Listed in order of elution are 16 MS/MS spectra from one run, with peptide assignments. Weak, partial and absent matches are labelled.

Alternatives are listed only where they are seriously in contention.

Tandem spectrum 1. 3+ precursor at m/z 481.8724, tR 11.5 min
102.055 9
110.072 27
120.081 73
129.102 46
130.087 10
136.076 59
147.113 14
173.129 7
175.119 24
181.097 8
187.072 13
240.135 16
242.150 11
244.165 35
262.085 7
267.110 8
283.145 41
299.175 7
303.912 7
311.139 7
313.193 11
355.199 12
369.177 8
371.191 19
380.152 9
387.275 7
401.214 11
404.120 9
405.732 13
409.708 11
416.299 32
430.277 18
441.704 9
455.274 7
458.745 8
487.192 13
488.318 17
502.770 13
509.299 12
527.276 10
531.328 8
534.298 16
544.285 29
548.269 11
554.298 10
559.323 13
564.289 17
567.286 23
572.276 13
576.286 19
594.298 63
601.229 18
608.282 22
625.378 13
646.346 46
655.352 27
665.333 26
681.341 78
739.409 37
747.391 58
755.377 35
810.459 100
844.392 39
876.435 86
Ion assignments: {"147.113": "y1+ +K", "244.165": "y2+ +P", "567.286": "y5+ +GHE", "844.392": "y7+ +NY", "311.139": "b2+ +FY", "129.102": "y1-H2O+", "130.087": "y1-NH3+", "355.199": "y3-H2O+", "283.145": "a2+", "404.120": "int C[Carbamidomethyl]EN", "487.192": "int YGHE", "102.055": "immonium E", "110.072": "immonium H", "120.081": "immonium F", "136.076": "immonium Y"}
Peptide: FYC[Carbamidomethyl]ENYGHEPK 80%; else something else 20%
Observed mass: 1442.595 Da
Apparently also in the isolation window: GRPAPDAESEALAR (3+), giving y1+ 175.119, y4+ 430.277, y5+ 559.323, b6+ 594.298, b7+ 665.333

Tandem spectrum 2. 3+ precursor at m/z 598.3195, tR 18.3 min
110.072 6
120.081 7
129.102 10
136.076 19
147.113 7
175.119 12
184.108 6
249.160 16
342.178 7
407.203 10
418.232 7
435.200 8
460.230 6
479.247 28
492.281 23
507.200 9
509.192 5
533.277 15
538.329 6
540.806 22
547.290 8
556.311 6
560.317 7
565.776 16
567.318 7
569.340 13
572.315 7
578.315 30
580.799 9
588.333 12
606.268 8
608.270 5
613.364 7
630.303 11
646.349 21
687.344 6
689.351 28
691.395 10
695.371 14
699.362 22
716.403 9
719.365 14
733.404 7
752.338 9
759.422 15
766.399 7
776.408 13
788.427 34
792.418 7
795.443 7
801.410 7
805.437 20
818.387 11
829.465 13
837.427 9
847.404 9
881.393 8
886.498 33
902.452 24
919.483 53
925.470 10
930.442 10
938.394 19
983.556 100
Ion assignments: no assignments
Peptide: no peptide assigned
Observed mass: 1791.937 Da

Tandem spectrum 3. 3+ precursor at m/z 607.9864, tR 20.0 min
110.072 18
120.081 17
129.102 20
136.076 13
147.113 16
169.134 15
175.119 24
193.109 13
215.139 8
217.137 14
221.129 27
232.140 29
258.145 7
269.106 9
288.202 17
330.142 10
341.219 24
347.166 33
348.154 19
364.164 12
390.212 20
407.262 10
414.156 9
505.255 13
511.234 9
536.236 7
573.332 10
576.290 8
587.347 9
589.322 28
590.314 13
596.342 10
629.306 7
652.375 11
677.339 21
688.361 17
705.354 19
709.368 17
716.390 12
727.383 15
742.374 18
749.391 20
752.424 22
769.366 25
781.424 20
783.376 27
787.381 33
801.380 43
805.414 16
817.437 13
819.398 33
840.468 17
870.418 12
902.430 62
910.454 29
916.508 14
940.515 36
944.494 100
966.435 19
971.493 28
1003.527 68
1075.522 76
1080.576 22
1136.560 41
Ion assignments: no assignments
Peptide: unknown
Observed mass: 1820.937 Da

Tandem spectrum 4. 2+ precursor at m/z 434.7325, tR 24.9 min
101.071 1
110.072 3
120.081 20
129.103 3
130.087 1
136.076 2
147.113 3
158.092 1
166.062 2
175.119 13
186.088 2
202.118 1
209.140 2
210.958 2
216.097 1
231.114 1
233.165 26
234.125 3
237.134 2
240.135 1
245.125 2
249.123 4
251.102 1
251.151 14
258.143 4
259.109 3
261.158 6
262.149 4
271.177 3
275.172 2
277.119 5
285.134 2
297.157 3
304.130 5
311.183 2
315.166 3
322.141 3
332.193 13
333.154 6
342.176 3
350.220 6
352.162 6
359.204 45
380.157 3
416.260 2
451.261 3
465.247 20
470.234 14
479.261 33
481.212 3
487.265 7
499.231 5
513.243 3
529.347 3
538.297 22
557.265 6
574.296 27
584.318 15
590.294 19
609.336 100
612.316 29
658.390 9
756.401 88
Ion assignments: {"147.113": "y1+ +K", "275.172": "y2+ +Q", "332.193": "y3+ +G", "479.261": "y4+ +F", "240.135": "y4++", "261.158": "b2+ +LF", "129.103": "y1-H2O+", "130.087": "y1-NH3+", "258.143": "y2-NH3+", "315.166": "y3-NH3+", "590.294": "y5-H2O+", "233.165": "a2+", "333.154": "int FGQ", "481.212": "int FEFG", "101.071": "immonium Q", "120.081": "immonium F"}
Peptide: LFEFGQK 80%; else something else 20%
Observed mass: 867.450 Da
Apparently also in the isolation window: LHVDFLSQPSR (3+), giving y1+ 175.119, b2+ 251.151, y2+ 262.149, b3+ 350.220, y3+ 359.204, b4+ 465.247, y4+ 487.265, y5+ 574.296, b5+ 612.316

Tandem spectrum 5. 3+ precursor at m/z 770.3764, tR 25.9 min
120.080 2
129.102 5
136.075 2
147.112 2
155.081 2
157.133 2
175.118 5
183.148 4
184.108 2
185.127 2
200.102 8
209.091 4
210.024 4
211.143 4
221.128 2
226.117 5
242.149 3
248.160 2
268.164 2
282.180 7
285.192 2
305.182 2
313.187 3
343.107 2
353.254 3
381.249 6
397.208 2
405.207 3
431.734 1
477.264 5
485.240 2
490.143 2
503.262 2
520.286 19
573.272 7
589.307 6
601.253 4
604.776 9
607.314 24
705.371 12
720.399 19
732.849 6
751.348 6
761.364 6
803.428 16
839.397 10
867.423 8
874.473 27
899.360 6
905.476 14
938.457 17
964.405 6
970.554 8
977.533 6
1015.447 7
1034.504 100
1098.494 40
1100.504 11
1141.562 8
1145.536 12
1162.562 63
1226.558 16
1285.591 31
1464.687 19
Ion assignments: no assignments
Peptide: no peptide assigned
Observed mass: 2308.107 Da

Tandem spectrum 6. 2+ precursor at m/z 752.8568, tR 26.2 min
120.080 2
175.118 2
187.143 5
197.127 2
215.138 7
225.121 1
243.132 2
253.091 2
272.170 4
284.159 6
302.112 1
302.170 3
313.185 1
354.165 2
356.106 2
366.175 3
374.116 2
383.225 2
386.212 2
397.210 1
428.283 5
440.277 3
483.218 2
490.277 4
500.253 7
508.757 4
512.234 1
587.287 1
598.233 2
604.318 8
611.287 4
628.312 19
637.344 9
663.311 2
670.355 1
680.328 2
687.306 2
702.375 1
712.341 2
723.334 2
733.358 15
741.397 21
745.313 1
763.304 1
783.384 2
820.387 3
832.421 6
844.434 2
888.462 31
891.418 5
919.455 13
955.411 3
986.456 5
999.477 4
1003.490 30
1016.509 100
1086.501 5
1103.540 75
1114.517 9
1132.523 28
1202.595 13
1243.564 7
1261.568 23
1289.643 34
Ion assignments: no assignments
Peptide: no peptide assigned
Observed mass: 1503.699 Da

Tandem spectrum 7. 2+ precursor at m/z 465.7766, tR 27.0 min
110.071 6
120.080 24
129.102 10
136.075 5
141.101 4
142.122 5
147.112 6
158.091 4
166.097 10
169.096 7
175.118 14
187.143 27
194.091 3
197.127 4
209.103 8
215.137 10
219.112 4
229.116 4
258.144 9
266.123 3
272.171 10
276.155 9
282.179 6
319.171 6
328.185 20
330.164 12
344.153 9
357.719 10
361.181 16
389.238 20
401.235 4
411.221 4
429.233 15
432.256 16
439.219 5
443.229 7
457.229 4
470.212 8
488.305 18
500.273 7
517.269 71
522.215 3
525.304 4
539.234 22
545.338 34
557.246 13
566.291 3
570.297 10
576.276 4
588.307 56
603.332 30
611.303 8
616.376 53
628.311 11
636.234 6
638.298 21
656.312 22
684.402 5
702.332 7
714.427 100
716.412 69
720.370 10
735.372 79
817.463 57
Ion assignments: {"147.112": "y1+ +K", "276.155": "y2+ +E", "389.238": "y3+ +I", "488.305": "y4+ +V", "603.332": "y5+ +D", "716.412": "y6+ +L", "817.463": "y7+ +T", "215.137": "b2+ +LT", "129.102": "y1-H2O+", "258.144": "y2-H2O+", "197.127": "b2-H2O+", "187.143": "a2+", "328.185": "int LDV", "330.164": "int TLD", "429.233": "int TLDV", "457.229": "int DVIE"}
Peptide: LTLDVIEK 99%
Matched intensity: 30%
Observed mass: 929.539 Da
Residues the ladder does not order: none

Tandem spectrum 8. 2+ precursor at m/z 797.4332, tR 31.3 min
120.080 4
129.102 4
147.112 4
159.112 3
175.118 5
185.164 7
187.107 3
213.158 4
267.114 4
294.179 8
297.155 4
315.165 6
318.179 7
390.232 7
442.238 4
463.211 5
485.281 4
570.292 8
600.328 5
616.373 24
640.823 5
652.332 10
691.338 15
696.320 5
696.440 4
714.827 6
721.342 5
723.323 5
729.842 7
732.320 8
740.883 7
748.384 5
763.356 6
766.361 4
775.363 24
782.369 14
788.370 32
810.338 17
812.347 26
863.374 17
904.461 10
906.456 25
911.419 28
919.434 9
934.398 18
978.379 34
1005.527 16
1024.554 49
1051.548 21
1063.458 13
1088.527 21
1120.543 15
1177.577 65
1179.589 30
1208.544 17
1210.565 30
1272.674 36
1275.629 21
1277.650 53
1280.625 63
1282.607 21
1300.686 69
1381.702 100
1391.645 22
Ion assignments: {"147.112": "y1+ +K", "294.179": "y2+ +F", "570.292": "y4+ +FE", "782.369": "y6+ +PD", "1051.548": "y8+ +LR", "640.823": "y10++ +TQ", "1381.702": "y11+ +T", "740.883": "y12++ +V", "213.158": "b2+ +IV", "1300.686": "b11+", "129.102": "y1-H2O+", "185.164": "a2+", "120.080": "immonium F"}
Peptide: IVTTQLRPDFEFK 90%
Matched intensity: 23%
Observed mass: 1592.852 Da
Residues the ladder does not order: T4-Q5, L6-R7, P8-D9, F10-E11
Apparently also in the isolation window: SVQAGELVC[Carbamidomethyl]FDSGVK (2+), giving b2+ 187.107, b3+ 315.165, y4+ 390.232, y8+ 911.419, y11+ 1210.565

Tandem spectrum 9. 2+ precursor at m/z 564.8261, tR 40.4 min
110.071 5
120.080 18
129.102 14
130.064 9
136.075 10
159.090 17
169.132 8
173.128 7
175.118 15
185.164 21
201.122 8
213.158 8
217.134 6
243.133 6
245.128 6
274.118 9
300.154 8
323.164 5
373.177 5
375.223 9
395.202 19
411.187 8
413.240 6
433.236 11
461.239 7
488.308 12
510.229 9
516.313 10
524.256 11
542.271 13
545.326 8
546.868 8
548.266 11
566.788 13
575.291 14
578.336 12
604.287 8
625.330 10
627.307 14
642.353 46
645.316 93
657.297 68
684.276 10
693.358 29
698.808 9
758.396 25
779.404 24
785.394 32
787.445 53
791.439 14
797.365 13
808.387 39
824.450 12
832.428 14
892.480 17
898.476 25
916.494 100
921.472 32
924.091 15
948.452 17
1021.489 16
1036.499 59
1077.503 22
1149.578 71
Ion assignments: {"375.223": "y3+ +LDK", "488.308": "y4+ +L", "787.445": "y7+ +GLE", "916.494": "y8+ +E", "213.158": "b2+ +VL", "129.102": "y1-H2O+", "898.476": "y8-H2O+", "185.164": "a2+"}
Peptide: VLEGLELLDK 65%; else something else 35%
Observed mass: 1127.638 Da

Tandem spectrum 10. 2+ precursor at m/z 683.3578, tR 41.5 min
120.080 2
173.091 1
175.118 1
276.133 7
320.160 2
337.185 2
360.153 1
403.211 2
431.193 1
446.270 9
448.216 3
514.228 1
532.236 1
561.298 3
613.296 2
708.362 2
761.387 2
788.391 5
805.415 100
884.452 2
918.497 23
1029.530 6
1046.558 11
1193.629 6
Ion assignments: {"175.118": "y1+ +R", "805.415": "y7+", "403.211": "y7++", "918.497": "y8+ +L", "1193.629": "y11+ +TSS", "173.091": "b2+ +TA", "561.298": "b6+", "788.391": "y7-NH3+"}
Peptide: TATSSLSRVC[Carbamidomethyl]AGR 35%; else something else 65%
Observed mass: 1364.701 Da

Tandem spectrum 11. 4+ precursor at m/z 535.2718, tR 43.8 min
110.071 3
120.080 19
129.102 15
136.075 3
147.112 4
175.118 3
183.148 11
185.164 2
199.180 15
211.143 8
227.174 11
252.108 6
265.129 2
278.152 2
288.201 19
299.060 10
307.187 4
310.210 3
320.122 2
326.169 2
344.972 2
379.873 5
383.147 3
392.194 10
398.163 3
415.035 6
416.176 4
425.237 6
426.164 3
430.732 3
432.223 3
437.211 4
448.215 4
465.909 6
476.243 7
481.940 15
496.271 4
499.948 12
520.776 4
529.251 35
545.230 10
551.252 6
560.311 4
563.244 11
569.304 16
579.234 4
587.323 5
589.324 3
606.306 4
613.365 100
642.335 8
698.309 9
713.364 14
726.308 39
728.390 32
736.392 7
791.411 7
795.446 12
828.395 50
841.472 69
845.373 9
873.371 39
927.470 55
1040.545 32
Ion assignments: {"147.112": "y1+ +K", "278.152": "y2+ +M", "392.194": "y3+ +N", "529.251": "y4+ +H", "265.129": "y4++", "642.335": "y5+ +I", "713.364": "y6+ +A", "828.395": "y7+ +D", "927.470": "y8+ +V", "1040.545": "y9+ +L", "520.776": "y9++", "569.304": "y10++ +P", "379.873": "y10+++", "320.122": "b3+ +FGD", "448.215": "b4+ +K", "563.244": "b5+ +D", "726.308": "b6+ +Y", "873.371": "b7+ +F", "606.306": "b10++ +KPL", "129.102": "y1-H2O+", "545.230": "b5-H2O+", "698.309": "a6+", "845.373": "a7+", "183.148": "int PL-CO", "211.143": "int PL", "252.108": "int HN", "310.210": "int PLV", "383.147": "int HNM", "416.176": "int GDKD", "425.237": "int PLVD", "426.164": "int DYF", "437.211": "int DAIH", "496.271": "int PLVDA", "110.071": "immonium H", "120.080": "immonium F", "136.075": "immonium Y"}
Peptide: FGDKDYFKPLVDAIHNMK 99%
Matched intensity: 55%
Observed mass: 2137.058 Da
Residues the ladder does not order: F1-D3

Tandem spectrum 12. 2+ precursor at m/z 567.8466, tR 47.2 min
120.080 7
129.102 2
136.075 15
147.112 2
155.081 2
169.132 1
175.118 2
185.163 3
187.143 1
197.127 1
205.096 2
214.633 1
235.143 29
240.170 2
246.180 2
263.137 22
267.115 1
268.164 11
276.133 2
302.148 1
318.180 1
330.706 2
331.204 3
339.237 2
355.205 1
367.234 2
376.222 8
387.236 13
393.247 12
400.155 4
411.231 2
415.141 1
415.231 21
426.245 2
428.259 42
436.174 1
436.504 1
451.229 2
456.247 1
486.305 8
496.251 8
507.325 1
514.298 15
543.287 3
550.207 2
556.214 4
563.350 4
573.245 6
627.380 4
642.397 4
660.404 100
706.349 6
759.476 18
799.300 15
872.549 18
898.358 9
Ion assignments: no assignments
Peptide: no reliable match
Observed mass: 1133.679 Da

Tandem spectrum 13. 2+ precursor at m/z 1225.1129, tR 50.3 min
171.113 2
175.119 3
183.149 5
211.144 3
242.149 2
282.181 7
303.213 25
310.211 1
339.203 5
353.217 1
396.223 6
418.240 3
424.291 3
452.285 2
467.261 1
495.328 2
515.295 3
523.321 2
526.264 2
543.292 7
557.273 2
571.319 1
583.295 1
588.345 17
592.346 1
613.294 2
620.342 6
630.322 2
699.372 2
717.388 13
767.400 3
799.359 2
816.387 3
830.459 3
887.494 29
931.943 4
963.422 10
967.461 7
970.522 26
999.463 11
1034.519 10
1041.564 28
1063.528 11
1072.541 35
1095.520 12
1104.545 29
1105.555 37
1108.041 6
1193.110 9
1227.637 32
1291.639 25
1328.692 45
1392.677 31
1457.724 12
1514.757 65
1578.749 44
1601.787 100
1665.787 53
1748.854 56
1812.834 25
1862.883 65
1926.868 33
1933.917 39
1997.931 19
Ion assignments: no assignments
Peptide: no peptide assigned
Observed mass: 2448.211 Da

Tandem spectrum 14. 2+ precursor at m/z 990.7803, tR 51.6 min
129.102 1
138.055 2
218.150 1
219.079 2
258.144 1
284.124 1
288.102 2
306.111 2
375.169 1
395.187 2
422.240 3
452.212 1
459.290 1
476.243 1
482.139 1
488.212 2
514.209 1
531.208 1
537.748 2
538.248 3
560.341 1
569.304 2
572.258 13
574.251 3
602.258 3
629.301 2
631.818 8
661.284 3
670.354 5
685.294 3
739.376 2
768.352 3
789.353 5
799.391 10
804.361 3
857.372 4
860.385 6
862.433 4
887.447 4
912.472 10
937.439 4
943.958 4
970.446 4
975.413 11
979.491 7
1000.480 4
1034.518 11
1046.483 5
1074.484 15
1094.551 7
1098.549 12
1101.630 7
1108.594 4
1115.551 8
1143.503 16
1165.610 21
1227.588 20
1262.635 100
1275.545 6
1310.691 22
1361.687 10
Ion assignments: no assignments
Peptide: none found
Observed mass: 1979.546 Da

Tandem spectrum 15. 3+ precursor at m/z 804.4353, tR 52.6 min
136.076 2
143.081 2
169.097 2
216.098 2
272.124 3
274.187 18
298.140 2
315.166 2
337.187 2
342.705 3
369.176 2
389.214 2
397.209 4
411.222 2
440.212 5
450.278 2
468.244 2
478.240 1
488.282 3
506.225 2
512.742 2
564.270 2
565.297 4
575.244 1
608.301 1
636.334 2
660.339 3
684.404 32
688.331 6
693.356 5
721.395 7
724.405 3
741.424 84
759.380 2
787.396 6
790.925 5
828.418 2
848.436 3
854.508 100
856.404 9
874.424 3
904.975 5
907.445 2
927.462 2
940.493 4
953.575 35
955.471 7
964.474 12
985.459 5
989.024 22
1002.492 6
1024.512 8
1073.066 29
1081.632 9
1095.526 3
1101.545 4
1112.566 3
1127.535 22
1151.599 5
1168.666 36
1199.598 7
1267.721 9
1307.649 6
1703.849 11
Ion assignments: no assignments
Peptide: no peptide assigned
Observed mass: 2410.284 Da

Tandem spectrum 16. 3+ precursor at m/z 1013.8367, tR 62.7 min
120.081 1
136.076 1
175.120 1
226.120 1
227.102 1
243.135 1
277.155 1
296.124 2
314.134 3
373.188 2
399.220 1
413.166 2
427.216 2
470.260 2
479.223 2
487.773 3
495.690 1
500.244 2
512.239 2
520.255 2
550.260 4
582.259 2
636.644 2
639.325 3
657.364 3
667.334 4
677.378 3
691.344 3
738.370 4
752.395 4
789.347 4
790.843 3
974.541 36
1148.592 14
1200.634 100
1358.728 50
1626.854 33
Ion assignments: {"175.120": "y1+ +R", "677.378": "y6+", "974.541": "y9+ +PSL", "487.773": "y9++", "1200.634": "y11+ +PE", "657.364": "y12++ +L", "1626.854": "y15+ +PSE", "789.347": "b7+", "227.102": "int PE", "243.135": "int EL", "296.124": "int PSE-H2O", "314.134": "int PSE", "413.166": "int PADE", "427.216": "int PSEL", "512.239": "int PADEV", "120.081": "immonium F"}
Peptide: DGTWTLDLPADEVPSELPEPSLGLNFAR 90%
Matched intensity: 65%
Observed mass: 3038.488 Da
Residues the ladder does not order: D1-D7, L8-V13, P14-E16, P18-E19, P20-L22, G23-A27

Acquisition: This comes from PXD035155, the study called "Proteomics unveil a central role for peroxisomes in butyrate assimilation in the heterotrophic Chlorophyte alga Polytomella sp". Sample species: Polytomella sp. SAG 198.80. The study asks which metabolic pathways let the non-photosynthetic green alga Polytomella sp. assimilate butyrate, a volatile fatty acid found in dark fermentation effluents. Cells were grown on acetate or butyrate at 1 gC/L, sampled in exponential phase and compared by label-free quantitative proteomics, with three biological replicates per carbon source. Conditions of this sample: strain: SAG 198.80; material: cells; medium: HAP medium with acetate (1 gC/L); time: exponential growth phase. The protease used was trypsin. Acquisition instrument: Q Exactive HF.